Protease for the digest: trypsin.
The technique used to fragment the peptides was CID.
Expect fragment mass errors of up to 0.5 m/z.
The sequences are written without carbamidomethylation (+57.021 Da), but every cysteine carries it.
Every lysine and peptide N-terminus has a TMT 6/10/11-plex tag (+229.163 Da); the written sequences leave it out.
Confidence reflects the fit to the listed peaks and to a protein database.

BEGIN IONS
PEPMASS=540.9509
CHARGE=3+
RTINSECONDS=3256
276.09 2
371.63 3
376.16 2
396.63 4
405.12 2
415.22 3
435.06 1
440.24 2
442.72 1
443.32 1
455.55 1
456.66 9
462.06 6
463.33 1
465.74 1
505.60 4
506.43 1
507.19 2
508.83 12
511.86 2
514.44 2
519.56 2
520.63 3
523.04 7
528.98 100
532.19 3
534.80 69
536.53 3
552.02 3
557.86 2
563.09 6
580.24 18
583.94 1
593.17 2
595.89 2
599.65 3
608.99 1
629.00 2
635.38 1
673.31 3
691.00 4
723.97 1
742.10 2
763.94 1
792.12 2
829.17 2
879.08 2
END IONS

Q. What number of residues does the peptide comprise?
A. 13 residues in total.

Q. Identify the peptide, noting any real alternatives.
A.
  LDGNLSTQTGETR, probability 99%

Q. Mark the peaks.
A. {"534.80": "precursor-18^3", "580.24": "b9^2", "456.66": "b7-18^2", "462.06": "y4", "563.09": "y5", "396.63": "y7^2", "691.00": "y6", "673.31": "b11^2", "520.63": "b8-18^2", "415.22": "b6^2", "599.65": "b10-18^2", "742.10": "b5", "276.09": "y2", "792.12": "y7", "829.17": "b6"}